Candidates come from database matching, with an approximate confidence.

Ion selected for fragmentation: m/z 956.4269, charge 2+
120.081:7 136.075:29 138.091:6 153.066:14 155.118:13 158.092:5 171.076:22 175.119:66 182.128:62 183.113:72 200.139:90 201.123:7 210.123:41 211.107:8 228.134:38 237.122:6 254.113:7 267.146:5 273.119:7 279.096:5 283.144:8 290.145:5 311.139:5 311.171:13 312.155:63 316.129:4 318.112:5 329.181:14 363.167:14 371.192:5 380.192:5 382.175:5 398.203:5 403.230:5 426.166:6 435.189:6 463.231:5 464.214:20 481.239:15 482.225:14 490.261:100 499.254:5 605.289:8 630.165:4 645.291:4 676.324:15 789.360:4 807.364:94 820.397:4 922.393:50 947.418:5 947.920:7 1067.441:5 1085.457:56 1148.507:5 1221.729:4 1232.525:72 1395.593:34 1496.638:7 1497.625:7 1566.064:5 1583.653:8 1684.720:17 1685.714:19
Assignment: QVTSTYFYDMADSLDR
Estimated probability: 0.99
Bond coverage: 14 of 15; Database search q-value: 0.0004; Neutral mass: 1910.839 Da
Fragment assignments: 175.12 = y(1) | 290.15 = y(2) | 403.23 = y(3) | 490.26 = y(4) | 605.29 = y(5) | 676.32 = y(6) | 807.36 = y(7) | 922.39 = y(8) | 1085.46 = y(9) | 1232.53 = y(10) | 1395.59 = y(11) | 1496.64 = y(12) | 1583.65 = y(13) | 1684.72 = y(14) | 228.13 = b(2) | 329.18 = b(3) | 158.09 = y(1)-NH3 | 273.12 = y(2)-NH3 | 789.36 = y(7)-H2O | 1067.44 = y(9)-H2O | 210.12 = b(2)-H2O | 211.11 = b(2)-NH3 | 311.17 = b(3)-H2O | 312.16 = b(3)-NH3 | 398.20 = b(4)-H2O | 499.25 = b(5)-H2O | 200.14 = a(2) | 947.42 = parent-H2O++ | 947.92 = parent-NH3++ | 183.11 = internal-VT-H2O | 201.12 = internal-VT | 279.10 = internal-YD | 283.14 = internal-YF-CO | 311.14 = internal-YF | 318.11 = internal-DMA | 426.17 = internal-FYD | 120.08 = immonium F | 136.08 = immonium Y | 1685.71 = y(14) M+1

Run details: enzyme=trypsin. Note that the instrument was Orbitrap Fusion.